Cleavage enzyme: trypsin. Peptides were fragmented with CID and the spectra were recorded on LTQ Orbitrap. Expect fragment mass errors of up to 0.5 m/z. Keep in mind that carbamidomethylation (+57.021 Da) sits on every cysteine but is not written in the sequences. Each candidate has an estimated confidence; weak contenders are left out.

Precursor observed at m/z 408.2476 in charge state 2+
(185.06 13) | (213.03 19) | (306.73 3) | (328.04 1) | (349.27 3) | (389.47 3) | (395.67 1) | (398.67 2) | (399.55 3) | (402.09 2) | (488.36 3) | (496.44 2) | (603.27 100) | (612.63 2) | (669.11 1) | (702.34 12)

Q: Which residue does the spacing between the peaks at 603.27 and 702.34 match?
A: The difference is 99.07, which corresponds to valine (V), residue mass 99.07.

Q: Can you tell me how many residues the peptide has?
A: The peptide is 7 residues long.

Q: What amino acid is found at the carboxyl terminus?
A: K = lysine.

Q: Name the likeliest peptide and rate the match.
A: IVDVIEK
Assignment confidence: high, 95%

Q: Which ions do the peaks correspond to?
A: 185.06 is a2 | 213.03 is b2 | 389.47 is y3 | 488.36 is y4 | 603.27 is y5 | 702.34 is y6

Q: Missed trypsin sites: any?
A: None.

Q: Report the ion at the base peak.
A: m/z 603.27 is due to y5, that is, the last 5 residues (DVIEK), charge 1+.

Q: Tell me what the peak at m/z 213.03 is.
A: Peak at m/z 213.03, assigned b2: the first 2 residues (IV), charge 1+.

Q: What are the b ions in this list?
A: b2.